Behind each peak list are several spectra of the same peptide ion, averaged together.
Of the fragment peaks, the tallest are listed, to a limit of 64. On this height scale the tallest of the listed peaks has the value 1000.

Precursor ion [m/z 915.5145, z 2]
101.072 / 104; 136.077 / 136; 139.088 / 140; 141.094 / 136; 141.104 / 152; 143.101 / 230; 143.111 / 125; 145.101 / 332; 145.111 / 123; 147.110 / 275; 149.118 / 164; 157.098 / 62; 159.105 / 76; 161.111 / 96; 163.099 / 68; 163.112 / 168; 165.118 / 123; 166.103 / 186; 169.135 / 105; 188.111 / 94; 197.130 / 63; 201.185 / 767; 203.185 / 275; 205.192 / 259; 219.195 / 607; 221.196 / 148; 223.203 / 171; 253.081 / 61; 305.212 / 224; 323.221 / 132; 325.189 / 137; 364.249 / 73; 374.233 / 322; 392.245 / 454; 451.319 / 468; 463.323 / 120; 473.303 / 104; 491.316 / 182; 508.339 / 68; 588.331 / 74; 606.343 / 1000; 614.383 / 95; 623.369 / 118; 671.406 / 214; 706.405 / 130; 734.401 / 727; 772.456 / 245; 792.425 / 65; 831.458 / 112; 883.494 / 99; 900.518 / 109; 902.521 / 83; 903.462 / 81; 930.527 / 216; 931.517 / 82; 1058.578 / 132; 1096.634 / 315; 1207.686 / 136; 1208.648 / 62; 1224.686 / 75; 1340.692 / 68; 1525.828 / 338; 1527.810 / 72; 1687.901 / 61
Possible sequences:
1. [iTRAQ8plex]-SVDQPVQTGYK[iTRAQ8plex] (confident, 99%)
Chemical formula: C67[13C]14H132N20[15N]2O25; Intensity explained: 49%; Cleavages seen: 10 of 10; Protein match: ATP synthase subunit alpha (atpA, P0ABB0); Position in protein: 141-151; Organism: Escherichia coli
Fragment ions:
451.32: y1+ +K[iTRAQ8plex]
614.38: y2+ +Y
671.41: y3+ +G
772.46: y4+ +T
900.52: y5+ +Q
1096.63: y7+ +PV
1224.69: y8+ +Q
392.25: b1+ +[iTRAQ8plex]-S
491.32: b2+ +V
606.34: b3+ +D
734.40: b4+ +Q
831.46: b5+ +P
930.53: b6+ +V
1058.58: b7+ +Q
883.49: y5-NH3+
1207.69: y8-NH3+
473.30: b2-H2O+
588.33: b3-H2O+
364.25: a1+
463.32: a2+
706.41: a4+
902.52: a6+
169.14: int. PV-CO
197.13: int. PV
325.19: int. QPV
101.07: Imm-Q
136.08: Imm-Y
305.21: whole tag
931.52: b6+ isotope

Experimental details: The sample is from Escherichia coli. Tandem mass spectra were obtained by HCD.